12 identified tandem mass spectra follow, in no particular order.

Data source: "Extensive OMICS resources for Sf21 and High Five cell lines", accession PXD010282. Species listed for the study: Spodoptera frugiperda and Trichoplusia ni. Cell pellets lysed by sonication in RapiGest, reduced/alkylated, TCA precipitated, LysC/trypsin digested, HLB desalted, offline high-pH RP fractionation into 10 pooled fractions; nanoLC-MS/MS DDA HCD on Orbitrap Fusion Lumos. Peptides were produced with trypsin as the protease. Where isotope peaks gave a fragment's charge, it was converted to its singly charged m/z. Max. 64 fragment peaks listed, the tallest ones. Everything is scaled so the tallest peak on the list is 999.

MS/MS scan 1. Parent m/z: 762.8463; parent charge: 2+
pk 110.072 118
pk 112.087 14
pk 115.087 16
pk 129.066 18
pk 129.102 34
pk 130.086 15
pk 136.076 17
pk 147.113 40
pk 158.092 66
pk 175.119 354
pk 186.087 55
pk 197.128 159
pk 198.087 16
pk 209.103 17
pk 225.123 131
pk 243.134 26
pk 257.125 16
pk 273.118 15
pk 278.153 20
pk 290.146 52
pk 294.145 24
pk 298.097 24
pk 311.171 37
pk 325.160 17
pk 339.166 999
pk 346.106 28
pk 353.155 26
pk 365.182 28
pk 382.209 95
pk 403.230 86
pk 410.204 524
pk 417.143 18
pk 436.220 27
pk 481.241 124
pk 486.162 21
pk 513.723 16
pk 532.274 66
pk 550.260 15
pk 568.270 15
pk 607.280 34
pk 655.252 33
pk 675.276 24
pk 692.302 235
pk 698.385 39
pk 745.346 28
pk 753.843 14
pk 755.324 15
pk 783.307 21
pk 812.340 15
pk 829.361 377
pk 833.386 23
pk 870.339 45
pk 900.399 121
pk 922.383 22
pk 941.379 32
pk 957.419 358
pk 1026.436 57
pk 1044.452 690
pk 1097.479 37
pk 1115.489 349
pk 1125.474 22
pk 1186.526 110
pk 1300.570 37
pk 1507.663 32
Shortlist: {"(pyro)-QINAASGAHC(cam)ELDR": "99%"}
Theoretical neutral mass: 1523.6787 Da
Precursor mass error: -0.4 ppm
Protein's organism: Spodoptera frugiperda
Neutral mass: 1523.678 Da
Assigned peaks:
  175.119 y1 +R
  290.146 y2 +D
  403.230 y3 +L
  532.274 y4 +E
  692.302 y5 +C(cam)
  829.361 y6 +H
  900.399 y7 +A
  957.419 y8 +G
  1044.452 y9 +S
  1115.489 y10 +A
  1186.526 y11 +A
  1300.570 y12 +N
  225.123 b2 +(pyro)-QI
  339.166 b3 +N
  410.204 b4 +A
  481.241 b5 +A
  568.270 b6 +S
  833.386 b9 +GAH
  158.092 y1-NH3
  273.118 y2-NH3
  675.276 y5-NH3
  812.340 y6-NH3
  1026.436 y9-H2O
  513.723 y9-H2O^2+
  1097.479 y10-H2O
  550.260 b6-H2O
  607.280 b7-H2O
  197.128 a2
  311.171 a3
  382.209 a4
  753.843 parent-H2O^2+
  129.066 int GA
  186.087 int NA
  209.103 int AH
  243.134 int EL
  257.125 int NAA
  298.097 int HC(cam)
  353.155 int SGAH
  110.072 immonium H
  112.087 immonium R-NH3

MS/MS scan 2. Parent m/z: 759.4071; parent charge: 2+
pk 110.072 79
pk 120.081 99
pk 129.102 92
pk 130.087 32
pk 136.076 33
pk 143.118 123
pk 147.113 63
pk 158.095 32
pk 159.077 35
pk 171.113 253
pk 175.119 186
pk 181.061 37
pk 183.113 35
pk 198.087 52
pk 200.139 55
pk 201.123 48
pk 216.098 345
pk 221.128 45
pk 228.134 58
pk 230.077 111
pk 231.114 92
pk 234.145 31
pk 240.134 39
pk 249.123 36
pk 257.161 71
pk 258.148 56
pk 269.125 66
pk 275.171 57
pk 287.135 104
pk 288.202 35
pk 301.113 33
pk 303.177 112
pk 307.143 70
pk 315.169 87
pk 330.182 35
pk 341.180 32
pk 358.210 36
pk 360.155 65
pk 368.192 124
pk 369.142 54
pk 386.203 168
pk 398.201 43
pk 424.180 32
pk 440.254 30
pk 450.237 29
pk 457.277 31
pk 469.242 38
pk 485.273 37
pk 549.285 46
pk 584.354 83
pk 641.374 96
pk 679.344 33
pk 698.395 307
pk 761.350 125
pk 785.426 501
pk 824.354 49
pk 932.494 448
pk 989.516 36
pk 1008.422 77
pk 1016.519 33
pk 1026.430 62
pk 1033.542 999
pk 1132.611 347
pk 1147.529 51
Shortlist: {"VASQVTFSGGPAIQR": "99%"}
Theoretical neutral mass: 1516.7998 Da
Precursor mass error: -0.1 ppm
Neutral mass: 1516.800 Da
Assigned peaks:
  175.119 y1 +R
  303.177 y2 +Q
  584.354 y5 +PAI
  641.374 y6 +G
  698.395 y7 +G
  785.426 y8 +S
  932.494 y9 +F
  1033.542 y10 +T
  1132.611 y11 +V
  171.113 b2 +VA
  258.148 b3 +S
  386.203 b4 +Q
  485.273 b5 +V
  158.095 y1-NH3
  1016.519 y10-NH3
  240.134 b3-H2O
  368.192 b4-H2O
  143.118 a2
  358.210 a4
  457.277 a5
  159.077 int AS
  183.113 int VT-H2O
  198.087 int SQ-H2O
  200.139 int QV-CO
  201.123 int VT
  216.098 int SQ
  221.128 int TF-CO
  228.134 int QV
  231.114 int TF-H2O
  249.123 int TF
  269.125 int ASQ-H2O
  287.135 int ASQ
  315.169 int SQV
  120.081 immonium F

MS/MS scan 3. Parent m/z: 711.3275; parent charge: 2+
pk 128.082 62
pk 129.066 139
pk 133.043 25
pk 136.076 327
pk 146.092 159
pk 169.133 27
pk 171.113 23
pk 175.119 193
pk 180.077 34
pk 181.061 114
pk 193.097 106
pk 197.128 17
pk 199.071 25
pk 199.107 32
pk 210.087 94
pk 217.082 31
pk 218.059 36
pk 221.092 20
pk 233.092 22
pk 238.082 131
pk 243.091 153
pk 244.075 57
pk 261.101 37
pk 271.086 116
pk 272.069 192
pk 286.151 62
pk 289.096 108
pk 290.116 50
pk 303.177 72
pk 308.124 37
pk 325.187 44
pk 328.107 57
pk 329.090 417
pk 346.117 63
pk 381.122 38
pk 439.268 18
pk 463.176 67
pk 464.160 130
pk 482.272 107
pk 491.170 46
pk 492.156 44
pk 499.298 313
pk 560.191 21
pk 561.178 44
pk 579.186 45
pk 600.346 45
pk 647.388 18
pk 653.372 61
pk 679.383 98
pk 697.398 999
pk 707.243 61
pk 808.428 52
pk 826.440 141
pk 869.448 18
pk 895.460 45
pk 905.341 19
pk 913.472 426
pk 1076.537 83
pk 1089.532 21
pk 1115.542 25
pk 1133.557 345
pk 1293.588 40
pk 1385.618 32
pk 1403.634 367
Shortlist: {"QC(cam)GYSEPTPVQR": "99%"}
Theoretical neutral mass: 1420.6405 Da
Precursor mass error: -0.0 ppm
Neutral mass: 1420.640 Da
Assigned peaks:
  175.119 y1 +R
  303.177 y2 +Q
  499.298 y4 +PV
  600.346 y5 +T
  697.398 y6 +P
  826.440 y7 +E
  913.472 y8 +S
  1076.537 y9 +Y
  1133.557 y10 +G
  1293.588 y11 +C(cam)
  289.096 b2 +QC(cam)
  346.117 b3 +G
  286.151 y2-NH3
  482.272 y4-NH3
  679.383 y6-H2O
  808.428 y7-H2O
  895.460 y8-H2O
  1115.542 y10-H2O
  271.086 b2-H2O
  272.069 b2-NH3
  328.107 b3-H2O
  329.090 b3-NH3
  491.170 b4-H2O
  492.156 b4-NH3
  579.186 b5-NH3
  707.243 b6-H2O
  905.341 b8-H2O
  261.101 a2
  169.133 int PV-CO
  171.113 int PT-CO
  193.097 int GY-CO
  197.128 int PV
  199.071 int SE-H2O
  199.107 int PT
  217.082 int SE
  218.059 int C(cam)G
  221.092 int GY
  290.116 int GYS-H2O
  308.124 int GYS
  325.187 int PVQ
  381.122 int C(cam)GY
  133.043 immonium C(cam)
  136.076 immonium Y

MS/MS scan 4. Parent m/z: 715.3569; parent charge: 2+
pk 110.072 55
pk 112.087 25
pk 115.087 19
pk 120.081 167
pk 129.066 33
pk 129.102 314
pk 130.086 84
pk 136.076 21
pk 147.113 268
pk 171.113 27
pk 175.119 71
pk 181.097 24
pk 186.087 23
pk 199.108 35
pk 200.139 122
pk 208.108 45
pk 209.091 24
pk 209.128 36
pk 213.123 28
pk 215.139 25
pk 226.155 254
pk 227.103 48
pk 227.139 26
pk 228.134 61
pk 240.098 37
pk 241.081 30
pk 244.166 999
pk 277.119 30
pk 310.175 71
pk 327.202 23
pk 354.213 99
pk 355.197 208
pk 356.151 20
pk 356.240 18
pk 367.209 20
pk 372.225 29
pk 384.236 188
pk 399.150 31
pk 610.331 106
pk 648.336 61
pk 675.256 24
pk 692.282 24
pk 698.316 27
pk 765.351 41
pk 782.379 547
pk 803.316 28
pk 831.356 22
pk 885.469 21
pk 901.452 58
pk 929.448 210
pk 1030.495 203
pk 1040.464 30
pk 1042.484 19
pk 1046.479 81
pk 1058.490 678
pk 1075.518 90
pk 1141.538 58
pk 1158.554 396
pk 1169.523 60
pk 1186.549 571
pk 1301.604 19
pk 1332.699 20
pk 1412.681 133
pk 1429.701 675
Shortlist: {"KGKGFDFDYQPK": "90%"}
Theoretical neutral mass: 1428.7038 Da
Precursor mass error: -3.2 ppm
Protein's organism: Trichoplusia ni
Neutral mass: 1428.699 Da
Assigned peaks:
  147.113 y1 +K
  244.166 y2 +P
  372.225 y3 +Q
  1301.604 y11
  1058.490 b9
  1186.549 b10 +Q
  129.102 y1-H2O
  130.086 y1-NH3
  226.155 y2-H2O
  227.139 y2-NH3
  355.197 y3-NH3
  354.213 b4-NH3
  1169.523 b10-NH3
  1030.495 a9
  1158.554 a10
  1429.701 parent
  120.081 immonium F
  136.076 immonium Y

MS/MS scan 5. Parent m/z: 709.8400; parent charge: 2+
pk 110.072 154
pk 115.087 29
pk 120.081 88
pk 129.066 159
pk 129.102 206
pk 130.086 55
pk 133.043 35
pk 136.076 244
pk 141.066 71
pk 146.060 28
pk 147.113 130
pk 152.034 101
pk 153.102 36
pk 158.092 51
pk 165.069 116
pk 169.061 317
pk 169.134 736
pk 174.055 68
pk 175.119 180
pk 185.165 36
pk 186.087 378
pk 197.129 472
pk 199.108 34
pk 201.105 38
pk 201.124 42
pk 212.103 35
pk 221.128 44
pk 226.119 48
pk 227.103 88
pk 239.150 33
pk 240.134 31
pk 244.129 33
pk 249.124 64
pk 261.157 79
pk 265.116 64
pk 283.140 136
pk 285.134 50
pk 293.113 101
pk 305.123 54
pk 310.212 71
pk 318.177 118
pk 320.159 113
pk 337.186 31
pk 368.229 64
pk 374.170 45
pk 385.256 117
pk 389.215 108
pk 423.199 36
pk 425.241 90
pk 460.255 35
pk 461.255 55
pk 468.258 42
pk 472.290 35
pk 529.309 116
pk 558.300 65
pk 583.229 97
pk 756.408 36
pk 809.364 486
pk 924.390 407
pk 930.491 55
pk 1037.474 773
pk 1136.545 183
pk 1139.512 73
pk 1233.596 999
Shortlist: {"GQPM(ox)AWETIDVR": "85%", "something unlisted": "15%"}
Theoretical neutral mass: 1417.6660 Da
Precursor mass error: -0.4 ppm
Protein's organism: Trichoplusia ni
Neutral mass: 1417.665 Da
Assigned peaks:
  175.119 y1 +R
  389.215 y3 +DV
  1136.545 y9
  1233.596 y10 +P
  186.087 b2 +GQ
  283.140 b3 +P
  169.061 b2-NH3
  158.092 a2

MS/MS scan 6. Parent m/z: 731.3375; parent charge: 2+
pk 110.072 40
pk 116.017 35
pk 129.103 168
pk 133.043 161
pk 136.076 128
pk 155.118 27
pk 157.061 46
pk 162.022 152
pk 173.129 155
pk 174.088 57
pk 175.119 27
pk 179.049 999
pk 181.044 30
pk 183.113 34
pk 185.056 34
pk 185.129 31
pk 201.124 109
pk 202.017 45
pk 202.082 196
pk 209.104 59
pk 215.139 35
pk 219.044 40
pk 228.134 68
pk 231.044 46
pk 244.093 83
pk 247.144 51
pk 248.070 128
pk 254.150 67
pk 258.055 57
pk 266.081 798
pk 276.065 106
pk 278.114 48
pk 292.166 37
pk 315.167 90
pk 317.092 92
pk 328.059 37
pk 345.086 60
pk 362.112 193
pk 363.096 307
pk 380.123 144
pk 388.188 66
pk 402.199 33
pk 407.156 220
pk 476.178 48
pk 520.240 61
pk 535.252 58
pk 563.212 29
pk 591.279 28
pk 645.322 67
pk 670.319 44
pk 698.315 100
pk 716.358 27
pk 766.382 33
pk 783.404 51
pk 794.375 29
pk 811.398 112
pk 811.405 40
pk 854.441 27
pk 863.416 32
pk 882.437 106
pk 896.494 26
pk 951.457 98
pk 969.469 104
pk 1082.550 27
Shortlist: {"KYNEYLASINSC(cam)": "99%"}
Theoretical neutral mass: 1460.6606 Da
Precursor mass error: -0.1 ppm
Neutral mass: 1460.660 Da
Assigned peaks:
  179.049 y1 +C(cam)
  266.081 y2 +S
  380.123 y3 +N
  292.166 b2 +KY
  535.252 b4 +NE
  698.315 b5 +Y
  811.398 b6 +L
  882.437 b7 +A
  969.469 b8 +S
  1082.550 b9 +I
  248.070 y2-H2O
  362.112 y3-H2O
  363.096 y3-NH3
  476.178 y4-NH3
  563.212 y5-NH3
  794.375 b6-NH3
  951.457 b8-H2O
  670.319 a5
  783.404 a6
  854.441 a7
  173.129 int SI-CO
  174.088 int NS-CO
  183.113 int SI-H2O
  185.129 int LA
  201.124 int SI
  202.082 int NS
  228.134 int IN
  244.093 int NE
  278.114 int YN
  315.167 int SIN
  402.199 int SINS
  407.156 int YNE
  520.240 int NEYL
  133.043 immonium C(cam)
  136.076 immonium Y

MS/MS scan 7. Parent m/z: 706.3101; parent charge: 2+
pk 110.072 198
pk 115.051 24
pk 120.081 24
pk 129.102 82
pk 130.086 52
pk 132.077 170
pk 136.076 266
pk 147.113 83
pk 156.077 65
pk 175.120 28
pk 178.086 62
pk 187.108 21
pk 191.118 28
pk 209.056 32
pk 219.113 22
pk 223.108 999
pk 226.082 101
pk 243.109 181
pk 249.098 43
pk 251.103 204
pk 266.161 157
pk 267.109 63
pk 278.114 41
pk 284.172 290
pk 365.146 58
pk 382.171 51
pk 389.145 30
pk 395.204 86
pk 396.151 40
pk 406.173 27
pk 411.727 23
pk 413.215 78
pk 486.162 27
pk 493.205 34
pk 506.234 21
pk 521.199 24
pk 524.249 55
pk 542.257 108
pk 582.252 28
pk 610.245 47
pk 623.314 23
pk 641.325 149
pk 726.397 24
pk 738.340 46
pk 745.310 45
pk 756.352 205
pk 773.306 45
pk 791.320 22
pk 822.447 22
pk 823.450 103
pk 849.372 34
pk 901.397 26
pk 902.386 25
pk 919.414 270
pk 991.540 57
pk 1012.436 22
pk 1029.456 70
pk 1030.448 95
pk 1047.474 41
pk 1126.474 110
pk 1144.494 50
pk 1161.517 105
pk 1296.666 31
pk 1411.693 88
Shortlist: {"SYNQYDVEEHK": "99%"}
Theoretical neutral mass: 1410.6052 Da
Precursor mass error: +0.3 ppm
Protein's organism: Spodoptera frugiperda
Neutral mass: 1410.606 Da
Assigned peaks:
  147.113 y1 +K
  284.172 y2 +H
  413.215 y3 +E
  542.257 y4 +E
  641.325 y5 +V
  756.352 y6 +D
  919.414 y7 +Y
  1047.474 y8 +Q
  1161.517 y9 +N
  251.103 b2 +SY
  365.146 b3 +N
  493.205 b4 +Q
  129.102 y1-H2O
  130.086 y1-NH3
  266.161 y2-H2O
  395.204 y3-H2O
  524.249 y4-H2O
  623.314 y5-H2O
  738.340 y6-H2O
  901.397 y7-H2O
  902.386 y7-NH3
  1029.456 y8-H2O
  1030.448 y8-NH3
  1144.494 y9-NH3
  223.108 a2
  243.109 int NQ
  249.098 int EH-H2O
  267.109 int EH
  278.114 int YN
  396.151 int EEH
  406.173 int YNQ
  521.199 int NQYD
  110.072 immonium H
  136.076 immonium Y

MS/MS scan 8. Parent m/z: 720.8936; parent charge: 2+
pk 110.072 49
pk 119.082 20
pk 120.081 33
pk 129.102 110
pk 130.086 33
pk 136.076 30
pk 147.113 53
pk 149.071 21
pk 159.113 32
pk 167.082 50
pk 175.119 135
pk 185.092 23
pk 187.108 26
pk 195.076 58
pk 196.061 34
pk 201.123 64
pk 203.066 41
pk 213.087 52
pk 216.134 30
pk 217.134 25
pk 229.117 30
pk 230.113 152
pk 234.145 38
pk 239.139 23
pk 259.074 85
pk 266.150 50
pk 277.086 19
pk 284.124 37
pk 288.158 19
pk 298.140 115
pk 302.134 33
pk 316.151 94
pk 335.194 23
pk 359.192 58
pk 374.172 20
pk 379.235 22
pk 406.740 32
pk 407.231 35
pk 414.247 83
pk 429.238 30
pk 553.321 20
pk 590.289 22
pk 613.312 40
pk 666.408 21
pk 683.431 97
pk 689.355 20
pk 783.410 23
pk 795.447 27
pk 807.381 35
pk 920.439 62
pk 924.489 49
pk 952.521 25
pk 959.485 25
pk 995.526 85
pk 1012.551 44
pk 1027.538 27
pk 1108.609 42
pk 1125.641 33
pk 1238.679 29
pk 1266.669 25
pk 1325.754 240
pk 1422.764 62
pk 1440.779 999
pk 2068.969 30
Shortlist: {"DSILAEEIRPAAR": "99%"}
Theoretical neutral mass: 1439.7732 Da
Precursor mass error: -0.4 ppm
Neutral mass: 1439.773 Da
Assigned peaks:
  175.119 y1 +R
  414.247 y4 +PAA
  683.431 y6 +IR
  406.740 y7^2+ +E
  1012.551 y9 +AE
  1125.641 y10 +L
  1325.754 y12 +SI
  203.066 b2 +DS
  316.151 b3 +I
  429.238 b4 +L
  1027.538 b9
  1266.669 b12 +PAA
  553.321 y5-NH3
  666.408 y6-NH3
  795.447 y7-NH3
  924.489 y8-NH3
  995.526 y9-NH3
  1108.609 y10-NH3
  298.140 b3-H2O
  288.158 a3
  1238.679 a12
  1440.779 parent

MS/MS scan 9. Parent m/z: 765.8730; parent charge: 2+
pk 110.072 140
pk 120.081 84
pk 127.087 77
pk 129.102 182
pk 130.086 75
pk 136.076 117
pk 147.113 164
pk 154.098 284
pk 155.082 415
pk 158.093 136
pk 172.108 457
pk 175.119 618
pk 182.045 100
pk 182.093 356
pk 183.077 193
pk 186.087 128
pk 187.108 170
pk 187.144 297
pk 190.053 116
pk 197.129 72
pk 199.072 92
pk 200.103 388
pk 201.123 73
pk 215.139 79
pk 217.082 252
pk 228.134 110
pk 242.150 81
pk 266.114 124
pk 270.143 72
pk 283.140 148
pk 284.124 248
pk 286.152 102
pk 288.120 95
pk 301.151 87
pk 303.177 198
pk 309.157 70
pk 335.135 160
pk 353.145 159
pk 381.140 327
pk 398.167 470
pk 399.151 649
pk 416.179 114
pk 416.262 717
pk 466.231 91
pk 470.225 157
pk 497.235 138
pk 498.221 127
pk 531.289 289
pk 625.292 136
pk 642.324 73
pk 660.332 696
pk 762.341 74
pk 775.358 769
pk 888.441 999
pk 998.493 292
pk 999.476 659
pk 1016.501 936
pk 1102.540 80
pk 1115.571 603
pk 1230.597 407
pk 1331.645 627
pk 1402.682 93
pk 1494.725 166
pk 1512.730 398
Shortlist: {"QATDVQLDEDIQR": "99%"}
Theoretical neutral mass: 1529.7322 Da
Precursor mass error: -0.5 ppm
Neutral mass: 1529.731 Da
Assigned peaks:
  175.119 y1 +R
  303.177 y2 +Q
  416.262 y3 +I
  531.289 y4 +D
  660.332 y5 +E
  775.358 y6 +D
  888.441 y7 +L
  1016.501 y8 +Q
  1115.571 y9 +V
  1230.597 y10 +D
  1331.645 y11 +T
  1402.682 y12 +A
  200.103 b2 +QA
  301.151 b3 +T
  416.179 b4 +D
  158.093 y1-NH3
  286.152 y2-NH3
  642.324 y5-H2O
  998.493 y8-H2O
  999.476 y8-NH3
  182.093 b2-H2O
  183.077 b2-NH3
  283.140 b3-H2O
  284.124 b3-NH3
  398.167 b4-H2O
  399.151 b4-NH3
  497.235 b5-H2O
  498.221 b5-NH3
  625.292 b6-H2O
  172.108 a2
  199.072 int TD-H2O
  217.082 int TD
  228.134 int VQ
  242.150 int QL
  288.120 int ATD

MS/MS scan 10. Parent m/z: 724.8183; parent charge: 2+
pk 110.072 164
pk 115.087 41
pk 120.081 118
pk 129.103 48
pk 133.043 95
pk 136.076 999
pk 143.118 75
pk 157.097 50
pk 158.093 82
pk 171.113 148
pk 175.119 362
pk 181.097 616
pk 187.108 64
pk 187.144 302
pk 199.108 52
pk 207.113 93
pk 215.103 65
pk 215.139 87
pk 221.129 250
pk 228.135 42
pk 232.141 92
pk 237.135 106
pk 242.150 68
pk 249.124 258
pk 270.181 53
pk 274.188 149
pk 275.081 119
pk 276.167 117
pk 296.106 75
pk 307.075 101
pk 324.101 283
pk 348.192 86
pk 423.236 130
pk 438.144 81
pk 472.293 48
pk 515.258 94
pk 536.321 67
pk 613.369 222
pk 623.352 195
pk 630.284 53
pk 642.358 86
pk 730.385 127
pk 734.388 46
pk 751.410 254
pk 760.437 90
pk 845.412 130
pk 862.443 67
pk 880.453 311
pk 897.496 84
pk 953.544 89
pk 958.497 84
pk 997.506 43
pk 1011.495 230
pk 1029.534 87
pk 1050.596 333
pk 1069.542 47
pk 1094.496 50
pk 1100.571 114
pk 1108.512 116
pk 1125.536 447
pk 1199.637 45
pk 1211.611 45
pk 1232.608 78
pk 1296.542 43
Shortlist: {"YC(cam)NMEQSLFTR": "99%"}
Theoretical neutral mass: 1447.6224 Da
Precursor mass error: -0.3 ppm
Neutral mass: 1447.622 Da
Assigned peaks:
  175.119 y1 +R
  276.167 y2 +T
  423.236 y3 +F
  536.321 y4 +L
  623.352 y5 +S
  751.410 y6 +Q
  880.453 y7 +E
  1011.495 y8 +M
  1125.536 y9 +N
  324.101 b2 +YC(cam)
  438.144 b3 +N
  158.093 y1-NH3
  734.388 y6-NH3
  862.443 y7-H2O
  1108.512 y9-NH3
  296.106 a2
  221.129 int FT-CO
  249.124 int FT
  275.081 int C(cam)N
  348.192 int SLF
  120.081 immonium F
  133.043 immonium C(cam)
  136.076 immonium Y

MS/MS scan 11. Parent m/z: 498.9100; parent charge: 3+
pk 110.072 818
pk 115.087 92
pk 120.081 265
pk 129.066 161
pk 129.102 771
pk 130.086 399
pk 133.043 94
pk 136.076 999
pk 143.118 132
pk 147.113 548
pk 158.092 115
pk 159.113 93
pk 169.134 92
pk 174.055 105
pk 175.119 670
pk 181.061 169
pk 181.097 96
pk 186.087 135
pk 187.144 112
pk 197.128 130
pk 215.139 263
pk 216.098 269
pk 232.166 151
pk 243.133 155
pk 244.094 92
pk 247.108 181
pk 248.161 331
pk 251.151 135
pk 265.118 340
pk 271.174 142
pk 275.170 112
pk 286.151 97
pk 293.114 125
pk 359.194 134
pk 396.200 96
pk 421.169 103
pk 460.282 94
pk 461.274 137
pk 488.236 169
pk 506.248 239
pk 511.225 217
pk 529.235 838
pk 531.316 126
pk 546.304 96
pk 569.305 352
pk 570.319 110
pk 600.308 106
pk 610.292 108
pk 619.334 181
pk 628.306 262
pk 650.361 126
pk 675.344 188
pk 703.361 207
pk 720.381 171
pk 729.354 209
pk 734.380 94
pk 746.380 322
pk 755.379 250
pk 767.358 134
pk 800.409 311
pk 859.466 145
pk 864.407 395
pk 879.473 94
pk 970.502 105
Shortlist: {"ERQDVM(ox)TLEETK": "99%"}
Theoretical neutral mass: 1493.7032 Da
Precursor mass error: +3.3 ppm
Neutral mass: 1493.708 Da
Assigned peaks:
  147.113 y1 +K
  248.161 y2 +T
  506.248 y4 +EE
  619.334 y5 +L
  720.381 y6 +T
  286.151 b2 +ER
  529.235 b4 +QD
  265.118 b4^2+
  628.306 b5 +V
  129.102 y1-H2O
  130.086 y1-NH3
  359.194 y3-H2O
  488.236 y4-H2O
  703.361 y6-NH3
  396.200 b3-H2O
  511.225 b4-H2O
  610.292 b5-H2O
  600.308 a5

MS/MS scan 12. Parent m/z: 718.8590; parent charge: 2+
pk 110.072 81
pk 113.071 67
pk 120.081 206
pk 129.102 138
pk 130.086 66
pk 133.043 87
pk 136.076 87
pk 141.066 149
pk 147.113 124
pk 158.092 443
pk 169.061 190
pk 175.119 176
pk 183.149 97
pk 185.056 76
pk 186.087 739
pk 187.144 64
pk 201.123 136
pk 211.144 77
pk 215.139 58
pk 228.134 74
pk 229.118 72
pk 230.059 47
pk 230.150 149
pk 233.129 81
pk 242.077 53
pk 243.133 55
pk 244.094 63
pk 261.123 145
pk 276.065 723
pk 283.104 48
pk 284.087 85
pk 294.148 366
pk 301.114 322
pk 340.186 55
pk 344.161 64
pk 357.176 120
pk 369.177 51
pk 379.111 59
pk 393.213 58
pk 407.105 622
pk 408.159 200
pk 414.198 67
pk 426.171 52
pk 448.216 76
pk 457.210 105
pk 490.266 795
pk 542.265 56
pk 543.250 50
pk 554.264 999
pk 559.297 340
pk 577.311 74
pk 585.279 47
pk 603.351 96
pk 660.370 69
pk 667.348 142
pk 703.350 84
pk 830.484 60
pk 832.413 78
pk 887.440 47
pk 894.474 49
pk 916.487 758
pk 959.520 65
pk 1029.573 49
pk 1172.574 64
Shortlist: {"NADLENLLPYM(ox)K": "99%"}
Theoretical neutral mass: 1435.7017 Da
Precursor mass error: +1.2 ppm
Neutral mass: 1435.703 Da
Assigned peaks:
  147.113 y1 +K
  294.148 y2 +M(ox)
  457.210 y3 +Y
  554.264 y4 +P
  667.348 y5 +L
  894.474 y7 +NL
  186.087 b2 +NA
  301.114 b3 +D
  414.198 b4 +L
  129.102 y1-H2O
  130.086 y1-NH3
  230.150 y2-CH4SO
  393.213 y3-CH4SO
  490.266 y4-CH4SO
  603.351 y5-CH4SO
  959.520 y8-CH4SO
  169.061 b2-NH3
  283.104 b3-H2O
  284.087 b3-NH3
  158.092 a2
  357.176 int LEN
  408.159 int PYM(ox)
  136.076 immonium Y